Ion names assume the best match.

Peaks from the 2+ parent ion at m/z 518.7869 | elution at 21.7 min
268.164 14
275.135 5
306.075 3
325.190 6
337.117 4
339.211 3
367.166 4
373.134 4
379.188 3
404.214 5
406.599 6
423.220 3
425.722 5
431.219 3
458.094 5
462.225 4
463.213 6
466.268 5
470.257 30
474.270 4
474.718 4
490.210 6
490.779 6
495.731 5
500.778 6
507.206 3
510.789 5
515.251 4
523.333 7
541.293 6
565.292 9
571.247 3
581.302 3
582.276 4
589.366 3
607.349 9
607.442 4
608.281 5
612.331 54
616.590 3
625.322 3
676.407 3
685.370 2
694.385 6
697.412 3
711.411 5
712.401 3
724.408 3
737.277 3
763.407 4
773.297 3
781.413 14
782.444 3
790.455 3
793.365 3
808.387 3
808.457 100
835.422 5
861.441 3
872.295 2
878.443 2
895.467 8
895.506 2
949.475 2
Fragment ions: {"int(PVA)": 268.164, "y4": 470.257, "y5": 541.293, "int(PVAAPE)": 565.292, "y6": 612.331, "y8": 808.457}
Best candidate: VEPVAAPEPK
Probability correct: 99%
Alternatives: none
Elemental formula: C47H77N11O15; Precursor mass error: -0.8 ppm; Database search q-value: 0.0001; Neutral mass: 1035.559 Da; Order not fixed by the main ion series: V1-E2, P3-V4, P7-K10

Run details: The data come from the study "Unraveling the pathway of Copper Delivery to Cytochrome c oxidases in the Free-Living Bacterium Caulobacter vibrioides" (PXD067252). Sample origin: Caulobacter vibrioides NA1000. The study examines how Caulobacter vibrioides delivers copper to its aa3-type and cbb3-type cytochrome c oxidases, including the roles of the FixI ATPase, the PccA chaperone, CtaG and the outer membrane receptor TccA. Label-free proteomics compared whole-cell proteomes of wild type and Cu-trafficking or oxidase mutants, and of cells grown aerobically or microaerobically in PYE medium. Sample details: strain: NA1000; material: whole cells. The sample was digested using trypsin. The data come from timsTOF Pro.